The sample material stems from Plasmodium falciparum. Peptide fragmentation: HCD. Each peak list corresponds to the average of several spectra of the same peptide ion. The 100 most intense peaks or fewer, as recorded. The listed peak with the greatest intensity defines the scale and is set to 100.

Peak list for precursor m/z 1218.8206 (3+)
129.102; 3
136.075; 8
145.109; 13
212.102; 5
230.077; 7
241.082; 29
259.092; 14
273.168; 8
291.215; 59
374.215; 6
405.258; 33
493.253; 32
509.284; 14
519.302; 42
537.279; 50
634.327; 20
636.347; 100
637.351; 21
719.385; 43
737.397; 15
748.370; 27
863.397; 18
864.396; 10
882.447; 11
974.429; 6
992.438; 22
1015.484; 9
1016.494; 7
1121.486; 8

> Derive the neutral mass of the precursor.
The expression (m/z − 1.00728) × 3 evaluates to 3653.440 Da.

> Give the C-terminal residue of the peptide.
That is lysine (K).

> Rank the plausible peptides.
[iTRAQ4plex]-QTYVTYDNNNDDDADEEEEEEEDNDNNK[iTRAQ4plex]
Chance of being right: 99%

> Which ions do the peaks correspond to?
imm. Y 136.08; whole tag 145.11; internal-DN 230.08; internal-EE-H2O 241.08; internal-EE 259.09; b1 273.17; y1 291.22; b2 374.22; y2 405.26; a3 509.28; y3 519.30; b3 537.28; y4 634.33; b4 636.35; b4 isotope 637.35; b5-H2O 719.39; b5 737.40; y5 748.37; y6 863.40; y6 isotope 864.40; b6-H2O 882.45; y7-H2O 974.43; y7 992.44; b7 1015.48; b7 isotope 1016.49; y8 1121.49